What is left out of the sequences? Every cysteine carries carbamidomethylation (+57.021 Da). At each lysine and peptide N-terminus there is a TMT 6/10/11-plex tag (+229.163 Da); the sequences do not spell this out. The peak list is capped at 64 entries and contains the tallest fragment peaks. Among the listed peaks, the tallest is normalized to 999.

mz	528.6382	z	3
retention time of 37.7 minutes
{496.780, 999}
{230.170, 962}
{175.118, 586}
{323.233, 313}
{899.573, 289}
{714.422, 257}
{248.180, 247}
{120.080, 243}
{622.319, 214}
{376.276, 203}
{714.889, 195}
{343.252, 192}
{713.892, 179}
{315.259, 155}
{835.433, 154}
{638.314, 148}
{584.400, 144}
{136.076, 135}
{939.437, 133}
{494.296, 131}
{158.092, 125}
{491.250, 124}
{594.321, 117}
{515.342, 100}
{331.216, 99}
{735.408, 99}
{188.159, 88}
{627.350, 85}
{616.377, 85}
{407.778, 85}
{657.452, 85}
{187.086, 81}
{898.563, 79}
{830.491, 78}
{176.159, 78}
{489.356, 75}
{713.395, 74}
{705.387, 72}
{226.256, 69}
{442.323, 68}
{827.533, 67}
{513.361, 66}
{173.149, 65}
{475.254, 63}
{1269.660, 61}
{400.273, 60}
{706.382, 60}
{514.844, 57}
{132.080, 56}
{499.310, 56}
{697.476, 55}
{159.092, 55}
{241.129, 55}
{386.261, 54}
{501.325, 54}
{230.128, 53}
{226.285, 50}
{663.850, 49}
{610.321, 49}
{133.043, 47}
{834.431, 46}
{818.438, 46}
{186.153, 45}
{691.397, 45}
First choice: TCFVSDLKR
Assignment confidence: near certain, 98%
PTMs: only the fixed ones
Elemental formula: C64[13C]8H120N16[15N]2O19S
Monoisotopic mass: 1582.8907 Da
Explained intensity: 35%
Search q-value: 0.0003
Precursor neutral mass: 1582.893 Da
Residues whose order the peaks leave open: V4-D6, L7-K8
Explained peaks:
{496.780, 999} "unknown"
{230.170, 962} "tag ion"
{175.118, 586} "y1"
{323.233, 313} "y3 2+"
{899.573, 289} "unknown"
{714.422, 257} "unknown"
{248.180, 247} "unknown"
{120.080, 243} "immonium F"
{622.319, 214} "unknown"
{376.276, 203} "unknown"
{714.889, 195} "unknown"
{343.252, 192} "unknown"
{713.892, 179} "unknown"
{315.259, 155} "unknown"
{835.433, 154} "unknown"
{638.314, 148} "b3"
{584.400, 144} "unknown"
{136.076, 135} "unknown"
{939.437, 133} "b6"
{494.296, 131} "unknown"
{158.092, 125} "y1-NH3"
{491.250, 124} "b2"
{594.321, 117} "unknown"
{515.342, 100} "y2-NH3"
{331.216, 99} "b1"
{735.408, 99} "unknown"
{188.159, 88} "unknown"
{627.350, 85} "y8 2+"
{616.377, 85} "unknown"
{407.778, 85} "unknown"
{657.452, 85} "unknown"
{187.086, 81} "unknown"
{898.563, 79} "unknown"
{830.491, 78} "y5-NH3"
{176.159, 78} "unknown"
{489.356, 75} "unknown"
{713.395, 74} "unknown"
{705.387, 72} "b8 2+"
{226.256, 69} "unknown"
{442.323, 68} "unknown"
{827.533, 67} "unknown"
{513.361, 66} "unknown"
{173.149, 65} "unknown"
{475.254, 63} "unknown"
{1269.660, 61} "unknown"
{400.273, 60} "unknown"
{706.382, 60} "unknown"
{514.844, 57} "unknown"
{132.080, 56} "unknown"
{499.310, 56} "unknown"
{697.476, 55} "unknown"
{159.092, 55} "unknown"
{241.129, 55} "unknown"
{386.261, 54} "unknown"
{501.325, 54} "unknown"
{230.128, 53} "unknown"
{226.285, 50} "unknown"
{663.850, 49} "unknown"
{610.321, 49} "a3"
{133.043, 47} "immonium C(cam)"
{834.431, 46} "unknown"
{818.438, 46} "unknown"
{186.153, 45} "unknown"
{691.397, 45} "unknown"

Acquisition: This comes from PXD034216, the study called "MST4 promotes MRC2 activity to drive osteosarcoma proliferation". The sample was prepared from Homo sapiens. Recorded for this sample: strain: SaOS-2; material: osteosarcoma cells; tmt mix: MST4 overexpression and empty vector control, three replicates each. Protein digestion was performed with trypsin. The spectra come from Orbitrap Fusion, and fragmentation was by HCD.